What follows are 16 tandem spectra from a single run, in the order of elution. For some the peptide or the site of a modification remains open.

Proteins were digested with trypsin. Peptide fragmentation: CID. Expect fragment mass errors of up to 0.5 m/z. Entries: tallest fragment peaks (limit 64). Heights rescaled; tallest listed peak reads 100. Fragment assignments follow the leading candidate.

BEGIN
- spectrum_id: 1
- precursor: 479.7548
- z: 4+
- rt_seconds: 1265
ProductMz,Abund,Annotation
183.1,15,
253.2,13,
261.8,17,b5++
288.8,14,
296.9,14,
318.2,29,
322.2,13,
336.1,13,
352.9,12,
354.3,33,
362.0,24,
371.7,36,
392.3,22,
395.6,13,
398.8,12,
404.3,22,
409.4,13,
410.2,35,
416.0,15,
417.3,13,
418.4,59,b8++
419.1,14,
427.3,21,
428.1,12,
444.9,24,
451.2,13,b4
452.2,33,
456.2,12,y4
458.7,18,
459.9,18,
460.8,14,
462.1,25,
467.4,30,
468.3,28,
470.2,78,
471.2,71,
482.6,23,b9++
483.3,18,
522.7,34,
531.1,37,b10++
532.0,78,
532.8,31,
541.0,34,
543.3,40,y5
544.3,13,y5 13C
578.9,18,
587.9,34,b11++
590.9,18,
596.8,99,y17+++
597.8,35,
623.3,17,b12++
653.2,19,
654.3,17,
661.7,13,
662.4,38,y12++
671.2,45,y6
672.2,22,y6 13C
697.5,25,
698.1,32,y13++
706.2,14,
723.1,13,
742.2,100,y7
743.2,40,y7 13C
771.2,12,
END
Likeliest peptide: KGQHAAEIQ(+0.98)PLAQSHATK
Probability: 0.70
Alternatives: KGQ(+0.98)HAAEIQPLAQSHATK 0.20
The fragments leave the site open.

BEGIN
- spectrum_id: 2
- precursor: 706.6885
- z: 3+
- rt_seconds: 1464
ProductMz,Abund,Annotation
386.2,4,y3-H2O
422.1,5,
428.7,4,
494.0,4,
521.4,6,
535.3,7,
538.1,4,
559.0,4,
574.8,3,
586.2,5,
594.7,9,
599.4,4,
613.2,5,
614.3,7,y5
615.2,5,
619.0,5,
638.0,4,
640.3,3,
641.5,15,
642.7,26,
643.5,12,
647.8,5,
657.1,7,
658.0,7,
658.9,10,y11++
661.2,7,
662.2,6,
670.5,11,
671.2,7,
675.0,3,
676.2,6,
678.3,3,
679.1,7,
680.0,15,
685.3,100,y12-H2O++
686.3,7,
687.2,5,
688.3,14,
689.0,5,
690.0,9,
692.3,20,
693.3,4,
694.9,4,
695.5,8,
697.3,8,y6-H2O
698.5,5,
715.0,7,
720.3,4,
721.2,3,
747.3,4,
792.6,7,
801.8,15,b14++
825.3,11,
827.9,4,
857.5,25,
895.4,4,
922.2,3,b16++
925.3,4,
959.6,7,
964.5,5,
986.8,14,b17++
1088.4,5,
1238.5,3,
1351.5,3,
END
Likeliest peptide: IRDQM(+15.99)AATEQDKTPLQQ(+0.98)K
Probability: 0.55
Alternatives: IRDQM(+15.99)AATEQDKTPLQ(+0.98)QK 0.35
The fragments leave the site open.

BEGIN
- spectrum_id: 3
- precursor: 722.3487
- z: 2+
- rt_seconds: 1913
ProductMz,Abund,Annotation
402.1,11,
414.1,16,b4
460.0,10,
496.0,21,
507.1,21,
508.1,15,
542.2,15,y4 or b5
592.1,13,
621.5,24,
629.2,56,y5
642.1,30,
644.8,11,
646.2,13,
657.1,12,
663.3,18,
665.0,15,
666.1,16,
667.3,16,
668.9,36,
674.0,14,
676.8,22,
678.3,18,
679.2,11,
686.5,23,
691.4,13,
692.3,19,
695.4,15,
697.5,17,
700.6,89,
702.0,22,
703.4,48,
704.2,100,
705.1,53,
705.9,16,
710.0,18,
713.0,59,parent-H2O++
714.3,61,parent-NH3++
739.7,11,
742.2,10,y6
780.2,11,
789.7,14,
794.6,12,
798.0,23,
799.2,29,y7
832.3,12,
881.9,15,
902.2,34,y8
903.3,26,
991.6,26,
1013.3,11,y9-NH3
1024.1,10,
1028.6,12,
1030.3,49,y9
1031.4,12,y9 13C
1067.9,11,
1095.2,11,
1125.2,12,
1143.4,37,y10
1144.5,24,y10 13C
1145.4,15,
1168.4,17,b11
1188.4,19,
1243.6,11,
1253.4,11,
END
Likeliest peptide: NSVLQCGISHEEK
Probability: 0.99
Molecular formula: C59H98N18O22S | Theoretical neutral mass: 1442.6824 Da | Cleavages seen: 7 of 12 | Stretches of unproven order: N1-V3, S9-E11, E12-K13

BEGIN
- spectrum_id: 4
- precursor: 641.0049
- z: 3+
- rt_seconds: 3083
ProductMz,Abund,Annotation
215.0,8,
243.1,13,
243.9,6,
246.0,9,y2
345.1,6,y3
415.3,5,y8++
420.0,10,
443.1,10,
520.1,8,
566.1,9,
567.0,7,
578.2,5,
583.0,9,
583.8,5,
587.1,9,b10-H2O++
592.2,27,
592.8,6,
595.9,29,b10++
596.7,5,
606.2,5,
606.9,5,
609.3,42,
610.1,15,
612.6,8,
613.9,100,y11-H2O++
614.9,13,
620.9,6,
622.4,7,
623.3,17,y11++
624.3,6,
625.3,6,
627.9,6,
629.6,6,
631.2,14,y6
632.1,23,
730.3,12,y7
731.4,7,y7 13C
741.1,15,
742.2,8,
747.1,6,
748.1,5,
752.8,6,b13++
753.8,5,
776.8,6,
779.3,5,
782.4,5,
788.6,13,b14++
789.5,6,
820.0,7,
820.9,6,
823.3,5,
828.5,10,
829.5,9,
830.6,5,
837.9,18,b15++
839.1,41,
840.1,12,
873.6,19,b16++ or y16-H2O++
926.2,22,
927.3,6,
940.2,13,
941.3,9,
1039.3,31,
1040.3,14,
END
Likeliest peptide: RETTSTTWQVVSQAVAR via the M+1 peak
Probability: 0.99
Molecular formula: C81H134N26O28 | Theoretical neutral mass: 1918.9861 Da | Cleavages seen: 7 of 16 | Stretches of unproven order: R1-T6, T7-Q9, S12-Q13, A16-R17

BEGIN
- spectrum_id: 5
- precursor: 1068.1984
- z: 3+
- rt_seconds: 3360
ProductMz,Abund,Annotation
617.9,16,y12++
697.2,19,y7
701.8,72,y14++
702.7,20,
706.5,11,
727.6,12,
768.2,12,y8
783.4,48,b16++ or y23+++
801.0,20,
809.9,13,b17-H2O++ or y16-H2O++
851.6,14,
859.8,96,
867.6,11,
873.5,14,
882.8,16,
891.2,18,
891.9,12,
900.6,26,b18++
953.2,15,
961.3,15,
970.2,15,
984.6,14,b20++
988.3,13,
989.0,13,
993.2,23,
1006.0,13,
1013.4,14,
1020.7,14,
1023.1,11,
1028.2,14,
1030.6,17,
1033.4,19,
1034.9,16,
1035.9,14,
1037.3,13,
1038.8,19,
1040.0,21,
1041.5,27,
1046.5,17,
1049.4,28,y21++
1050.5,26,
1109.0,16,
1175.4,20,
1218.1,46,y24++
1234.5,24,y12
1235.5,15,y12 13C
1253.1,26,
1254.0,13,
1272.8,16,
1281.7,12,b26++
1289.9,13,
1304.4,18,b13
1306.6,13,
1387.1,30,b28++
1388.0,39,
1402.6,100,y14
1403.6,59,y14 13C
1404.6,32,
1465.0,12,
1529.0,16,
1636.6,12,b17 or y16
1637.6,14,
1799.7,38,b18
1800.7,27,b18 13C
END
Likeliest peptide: FSASSTVSSHITVSSSAYPAPQQLAGPNPGQK via the M+1 peak
Probability: 0.90
Molecular formula: C139H217N39O48 | Theoretical neutral mass: 3200.5738 Da | Cleavages seen: 9 of 31 | Stretches of unproven order: F1-S8, S9-I11, T12-V13, S14-Y18, P19-A20, P21-L24, P27-N28, P29-K32

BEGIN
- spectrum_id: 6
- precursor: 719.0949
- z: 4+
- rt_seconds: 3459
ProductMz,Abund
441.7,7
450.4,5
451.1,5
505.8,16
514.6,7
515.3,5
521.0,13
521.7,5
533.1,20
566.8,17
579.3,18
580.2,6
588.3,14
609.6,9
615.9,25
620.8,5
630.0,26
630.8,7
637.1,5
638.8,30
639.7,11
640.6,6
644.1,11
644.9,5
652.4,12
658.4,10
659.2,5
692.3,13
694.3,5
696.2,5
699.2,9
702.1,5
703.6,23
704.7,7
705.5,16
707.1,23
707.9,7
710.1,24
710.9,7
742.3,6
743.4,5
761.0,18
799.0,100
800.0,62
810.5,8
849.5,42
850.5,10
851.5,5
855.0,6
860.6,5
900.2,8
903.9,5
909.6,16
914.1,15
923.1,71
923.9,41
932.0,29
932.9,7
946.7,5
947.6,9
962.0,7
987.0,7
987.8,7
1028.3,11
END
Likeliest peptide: none found

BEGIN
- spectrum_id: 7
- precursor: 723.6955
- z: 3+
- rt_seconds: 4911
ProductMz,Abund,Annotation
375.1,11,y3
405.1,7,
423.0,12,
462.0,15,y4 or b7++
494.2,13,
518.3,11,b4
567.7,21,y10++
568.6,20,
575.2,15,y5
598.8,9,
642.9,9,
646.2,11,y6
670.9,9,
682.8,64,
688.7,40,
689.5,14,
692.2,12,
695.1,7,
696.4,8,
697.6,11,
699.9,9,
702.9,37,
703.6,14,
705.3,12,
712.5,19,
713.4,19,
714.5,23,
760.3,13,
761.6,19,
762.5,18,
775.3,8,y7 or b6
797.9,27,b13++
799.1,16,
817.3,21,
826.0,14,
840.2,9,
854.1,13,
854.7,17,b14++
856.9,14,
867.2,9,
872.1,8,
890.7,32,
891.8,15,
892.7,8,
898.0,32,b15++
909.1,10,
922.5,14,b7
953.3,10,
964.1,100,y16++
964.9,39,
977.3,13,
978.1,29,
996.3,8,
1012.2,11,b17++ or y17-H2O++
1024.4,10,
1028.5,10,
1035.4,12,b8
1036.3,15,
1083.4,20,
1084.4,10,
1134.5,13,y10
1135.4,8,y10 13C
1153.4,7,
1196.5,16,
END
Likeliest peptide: KIEFEQFLPMMQ(+0.98)AISNNK
Probability: 0.90
Molecular formula: C97H153N23O29S2 | Theoretical neutral mass: 2168.0646 Da | Cleavages seen: 8 of 17 | Stretches of unproven order: K1-I2, E3-F4, E5-F7, P9-Q12, N16-K18

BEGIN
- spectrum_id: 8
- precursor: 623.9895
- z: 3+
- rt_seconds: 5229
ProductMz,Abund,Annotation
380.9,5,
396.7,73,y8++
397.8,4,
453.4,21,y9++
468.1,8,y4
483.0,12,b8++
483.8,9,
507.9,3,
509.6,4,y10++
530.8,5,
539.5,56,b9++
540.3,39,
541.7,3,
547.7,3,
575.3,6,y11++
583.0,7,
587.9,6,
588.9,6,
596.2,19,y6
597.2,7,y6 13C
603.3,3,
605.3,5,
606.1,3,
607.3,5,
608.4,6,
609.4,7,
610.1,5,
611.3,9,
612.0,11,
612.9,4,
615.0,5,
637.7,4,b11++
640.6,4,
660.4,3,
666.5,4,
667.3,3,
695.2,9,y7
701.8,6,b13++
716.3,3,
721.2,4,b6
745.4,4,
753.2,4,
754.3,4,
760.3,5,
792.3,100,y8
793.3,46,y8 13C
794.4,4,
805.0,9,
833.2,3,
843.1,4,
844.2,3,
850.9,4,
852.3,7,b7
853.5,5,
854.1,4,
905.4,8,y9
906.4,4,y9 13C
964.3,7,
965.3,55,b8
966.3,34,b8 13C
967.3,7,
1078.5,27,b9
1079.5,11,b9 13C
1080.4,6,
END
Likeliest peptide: LAMQ(+0.98)EFMILPVGASSFK
Probability: 0.90
Molecular formula: C86H136N18O24S2 | Theoretical neutral mass: 1868.9416 Da | Cleavages seen: 7 of 16 | Stretches of unproven order: L1-F6, G12-A13, S14-K17

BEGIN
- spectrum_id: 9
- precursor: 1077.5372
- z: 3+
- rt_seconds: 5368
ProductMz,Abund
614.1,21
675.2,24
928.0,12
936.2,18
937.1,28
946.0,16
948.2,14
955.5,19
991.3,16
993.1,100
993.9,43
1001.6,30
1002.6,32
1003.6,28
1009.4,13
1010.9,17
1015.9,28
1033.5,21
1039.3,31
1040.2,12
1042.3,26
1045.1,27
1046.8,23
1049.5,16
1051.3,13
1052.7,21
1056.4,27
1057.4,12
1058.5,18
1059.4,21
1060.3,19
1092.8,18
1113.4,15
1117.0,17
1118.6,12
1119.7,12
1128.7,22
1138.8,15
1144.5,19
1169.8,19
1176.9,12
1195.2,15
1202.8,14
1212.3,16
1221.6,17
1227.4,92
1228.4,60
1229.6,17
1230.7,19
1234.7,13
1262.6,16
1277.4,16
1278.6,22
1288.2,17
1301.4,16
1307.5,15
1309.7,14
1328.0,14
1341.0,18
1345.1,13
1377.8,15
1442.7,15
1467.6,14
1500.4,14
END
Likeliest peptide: none found

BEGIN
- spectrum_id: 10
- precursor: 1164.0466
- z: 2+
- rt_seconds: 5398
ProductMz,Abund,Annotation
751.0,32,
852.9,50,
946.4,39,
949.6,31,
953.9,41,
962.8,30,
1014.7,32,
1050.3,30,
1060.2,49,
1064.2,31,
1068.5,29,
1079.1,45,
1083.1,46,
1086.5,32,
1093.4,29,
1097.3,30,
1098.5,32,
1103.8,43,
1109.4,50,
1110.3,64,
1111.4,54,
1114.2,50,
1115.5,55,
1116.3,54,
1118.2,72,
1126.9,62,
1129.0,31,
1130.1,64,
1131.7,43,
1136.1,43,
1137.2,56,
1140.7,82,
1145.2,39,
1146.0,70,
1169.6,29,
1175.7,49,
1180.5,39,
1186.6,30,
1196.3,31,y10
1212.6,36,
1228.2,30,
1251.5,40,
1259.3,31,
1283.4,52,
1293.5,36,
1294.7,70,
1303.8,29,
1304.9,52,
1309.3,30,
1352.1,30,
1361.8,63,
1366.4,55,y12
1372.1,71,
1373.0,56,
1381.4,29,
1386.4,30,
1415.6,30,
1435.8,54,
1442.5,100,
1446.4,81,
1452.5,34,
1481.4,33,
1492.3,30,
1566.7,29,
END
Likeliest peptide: NTEINFQLGIEFDEVTADDR via the M+1 peak
Probability: 0.50

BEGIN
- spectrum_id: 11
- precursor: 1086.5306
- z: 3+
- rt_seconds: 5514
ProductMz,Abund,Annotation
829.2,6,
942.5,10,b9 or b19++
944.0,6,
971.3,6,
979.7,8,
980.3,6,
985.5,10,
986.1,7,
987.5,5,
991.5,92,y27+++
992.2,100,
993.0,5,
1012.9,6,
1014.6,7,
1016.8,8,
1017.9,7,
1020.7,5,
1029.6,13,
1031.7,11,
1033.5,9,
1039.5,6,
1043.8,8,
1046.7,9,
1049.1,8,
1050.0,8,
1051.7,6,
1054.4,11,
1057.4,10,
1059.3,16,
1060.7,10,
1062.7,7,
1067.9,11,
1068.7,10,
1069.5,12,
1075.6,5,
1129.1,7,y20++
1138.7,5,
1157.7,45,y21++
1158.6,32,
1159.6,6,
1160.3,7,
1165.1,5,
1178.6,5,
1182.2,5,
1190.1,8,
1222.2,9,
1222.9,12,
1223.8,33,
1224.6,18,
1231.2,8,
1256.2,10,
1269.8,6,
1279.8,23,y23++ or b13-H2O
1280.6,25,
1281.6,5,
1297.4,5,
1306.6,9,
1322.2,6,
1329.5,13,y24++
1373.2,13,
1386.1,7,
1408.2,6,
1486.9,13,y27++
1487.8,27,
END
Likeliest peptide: LGIPMSVLMGANIASEVAEEKFC(+57.02)ETTIGC(+57.02)K via the M+2 peak
Probability: 0.90
Molecular formula: C139H231N35O46S4 | Theoretical neutral mass: 3254.5695 Da | Cleavages seen: 4 of 29 | Stretches of unproven order: L1-I3, P4-S6, V7-M9, A11-K30

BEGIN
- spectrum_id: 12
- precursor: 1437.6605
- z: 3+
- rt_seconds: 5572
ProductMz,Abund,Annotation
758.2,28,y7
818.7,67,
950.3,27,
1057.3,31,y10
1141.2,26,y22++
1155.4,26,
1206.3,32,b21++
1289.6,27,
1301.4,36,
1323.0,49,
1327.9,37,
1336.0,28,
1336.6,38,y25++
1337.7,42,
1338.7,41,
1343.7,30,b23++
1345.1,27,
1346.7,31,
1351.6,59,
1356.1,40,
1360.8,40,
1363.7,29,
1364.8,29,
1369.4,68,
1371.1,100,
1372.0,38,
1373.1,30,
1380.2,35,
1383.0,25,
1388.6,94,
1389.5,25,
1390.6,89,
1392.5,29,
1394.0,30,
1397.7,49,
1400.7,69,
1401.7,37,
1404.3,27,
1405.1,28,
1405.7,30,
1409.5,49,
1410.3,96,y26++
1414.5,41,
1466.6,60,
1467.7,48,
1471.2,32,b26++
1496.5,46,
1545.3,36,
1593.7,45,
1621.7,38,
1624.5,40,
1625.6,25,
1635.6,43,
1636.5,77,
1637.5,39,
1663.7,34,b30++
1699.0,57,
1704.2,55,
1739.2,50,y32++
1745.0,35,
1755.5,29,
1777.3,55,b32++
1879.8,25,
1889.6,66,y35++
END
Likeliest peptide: EM(+15.99)QENDASMQNVVFDYLHATAFQGTPLAQ(+0.98)AVEGPSENVR
Probability: 0.45

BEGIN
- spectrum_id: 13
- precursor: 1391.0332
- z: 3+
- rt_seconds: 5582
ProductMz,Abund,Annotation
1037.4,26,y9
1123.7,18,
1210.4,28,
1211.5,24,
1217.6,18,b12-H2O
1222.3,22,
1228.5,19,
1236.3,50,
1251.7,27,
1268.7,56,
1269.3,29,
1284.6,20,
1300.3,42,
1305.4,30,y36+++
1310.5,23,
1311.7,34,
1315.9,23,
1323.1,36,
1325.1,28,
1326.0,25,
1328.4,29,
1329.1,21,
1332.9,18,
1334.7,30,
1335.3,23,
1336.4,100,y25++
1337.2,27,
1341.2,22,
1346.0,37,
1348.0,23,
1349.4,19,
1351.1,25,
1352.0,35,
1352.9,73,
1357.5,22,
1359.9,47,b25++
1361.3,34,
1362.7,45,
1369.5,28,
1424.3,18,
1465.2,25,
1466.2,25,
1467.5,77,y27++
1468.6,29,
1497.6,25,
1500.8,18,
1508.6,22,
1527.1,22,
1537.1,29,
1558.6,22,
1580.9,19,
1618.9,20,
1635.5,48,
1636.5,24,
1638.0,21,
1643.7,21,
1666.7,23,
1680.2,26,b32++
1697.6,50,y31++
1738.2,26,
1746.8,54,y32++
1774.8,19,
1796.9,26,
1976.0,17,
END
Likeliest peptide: AALPSHVVTMLDNFPTNLHPM(+15.99)SQLSAAVTALNSESNFAR via the M+3 peak
Probability: 0.40
Alternatives: AALPSHVVTMLDNFPTNLHP(+15.99)MSQLSAAVTALNSESNFAR via the M+3 peak 0.05
The fragments leave the site open.

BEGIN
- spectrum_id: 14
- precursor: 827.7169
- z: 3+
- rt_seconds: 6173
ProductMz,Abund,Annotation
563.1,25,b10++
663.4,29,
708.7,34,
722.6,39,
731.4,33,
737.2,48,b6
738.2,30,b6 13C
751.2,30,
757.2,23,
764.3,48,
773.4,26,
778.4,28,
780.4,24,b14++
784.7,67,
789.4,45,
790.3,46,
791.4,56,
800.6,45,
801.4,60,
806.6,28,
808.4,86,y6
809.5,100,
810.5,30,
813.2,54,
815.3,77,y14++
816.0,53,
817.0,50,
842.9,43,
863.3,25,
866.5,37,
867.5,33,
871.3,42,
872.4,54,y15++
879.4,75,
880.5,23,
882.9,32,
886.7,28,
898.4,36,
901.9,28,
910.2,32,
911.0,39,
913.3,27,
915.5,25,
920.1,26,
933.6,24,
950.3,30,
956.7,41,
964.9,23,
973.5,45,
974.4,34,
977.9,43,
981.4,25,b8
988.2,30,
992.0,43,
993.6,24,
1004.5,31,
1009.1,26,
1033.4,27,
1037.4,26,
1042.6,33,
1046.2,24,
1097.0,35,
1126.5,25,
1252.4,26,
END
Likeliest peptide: FDVEFVDEGSTSMDLFEAWKK via the M+1 peak
Probability: 0.60

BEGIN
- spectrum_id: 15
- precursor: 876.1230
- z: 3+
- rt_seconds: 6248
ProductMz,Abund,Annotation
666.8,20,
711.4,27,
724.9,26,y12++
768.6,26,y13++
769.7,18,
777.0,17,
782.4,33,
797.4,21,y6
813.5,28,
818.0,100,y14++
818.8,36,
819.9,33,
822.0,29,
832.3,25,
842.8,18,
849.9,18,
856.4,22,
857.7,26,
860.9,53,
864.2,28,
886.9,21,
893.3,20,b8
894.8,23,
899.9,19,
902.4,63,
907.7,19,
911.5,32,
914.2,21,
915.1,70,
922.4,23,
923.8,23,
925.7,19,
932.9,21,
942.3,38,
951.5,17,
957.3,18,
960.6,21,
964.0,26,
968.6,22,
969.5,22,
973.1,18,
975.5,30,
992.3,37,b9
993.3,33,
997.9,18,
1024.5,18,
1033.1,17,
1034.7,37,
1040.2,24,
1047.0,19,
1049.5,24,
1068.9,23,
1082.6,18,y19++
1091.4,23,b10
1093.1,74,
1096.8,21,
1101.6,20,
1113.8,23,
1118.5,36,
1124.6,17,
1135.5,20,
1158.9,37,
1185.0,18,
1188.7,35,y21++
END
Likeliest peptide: YSPDCTIIVVSNPVDILTYVTWK
Probability: 0.60

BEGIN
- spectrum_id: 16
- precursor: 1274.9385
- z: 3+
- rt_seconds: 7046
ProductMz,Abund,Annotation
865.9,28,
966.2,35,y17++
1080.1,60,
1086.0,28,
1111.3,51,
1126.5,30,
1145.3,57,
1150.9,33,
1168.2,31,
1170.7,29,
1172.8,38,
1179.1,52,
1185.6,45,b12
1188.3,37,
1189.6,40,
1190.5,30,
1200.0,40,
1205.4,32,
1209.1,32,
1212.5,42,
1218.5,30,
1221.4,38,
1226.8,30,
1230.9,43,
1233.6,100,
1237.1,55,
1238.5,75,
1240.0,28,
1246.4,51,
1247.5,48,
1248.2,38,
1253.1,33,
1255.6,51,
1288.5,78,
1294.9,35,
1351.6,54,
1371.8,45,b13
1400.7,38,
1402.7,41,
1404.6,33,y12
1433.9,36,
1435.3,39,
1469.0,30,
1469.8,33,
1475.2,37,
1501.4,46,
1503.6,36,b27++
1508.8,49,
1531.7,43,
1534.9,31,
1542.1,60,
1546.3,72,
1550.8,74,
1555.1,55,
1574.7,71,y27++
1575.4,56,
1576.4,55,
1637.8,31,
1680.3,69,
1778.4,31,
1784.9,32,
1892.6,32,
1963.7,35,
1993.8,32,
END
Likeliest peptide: SLSVSSLPGLEDWEDEFDPENAVLFEVAWEVANK via the M+1 peak
Probability: 0.15
Alternatives: SLSVSSLPGLEDWEDEFDPEN(+0.98)AVLFEVAWEVANK 0.10
Either deamidation, or the instrument picked a heavier isotope.